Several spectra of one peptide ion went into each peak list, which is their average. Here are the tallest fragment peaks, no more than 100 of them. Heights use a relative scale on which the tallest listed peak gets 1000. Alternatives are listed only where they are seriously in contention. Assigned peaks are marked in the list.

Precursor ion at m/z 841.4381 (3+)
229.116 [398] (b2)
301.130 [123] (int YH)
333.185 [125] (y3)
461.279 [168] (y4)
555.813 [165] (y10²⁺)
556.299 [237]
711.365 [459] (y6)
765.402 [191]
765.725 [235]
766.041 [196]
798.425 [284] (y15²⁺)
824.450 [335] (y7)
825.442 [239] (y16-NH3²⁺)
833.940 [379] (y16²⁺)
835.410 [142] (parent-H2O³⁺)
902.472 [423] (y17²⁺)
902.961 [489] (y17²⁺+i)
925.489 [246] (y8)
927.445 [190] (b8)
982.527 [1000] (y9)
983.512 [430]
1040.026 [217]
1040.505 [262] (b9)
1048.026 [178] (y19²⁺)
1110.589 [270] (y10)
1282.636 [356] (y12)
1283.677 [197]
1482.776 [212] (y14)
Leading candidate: LDAQQYHALTVGDKGTLSYKGTR (very high, 99%)
PTMs: none; Calculated mass: 2521.2925 Da; Backbone bonds with an ion: 14 of 22; Stretches of unproven order: L1-D2, A3-Q4, Q5-Y6, T10-V11, G12-D13, S18-Y19, G21-R23

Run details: Source organism: Escherichia coli. Fragmentation mode: HCD.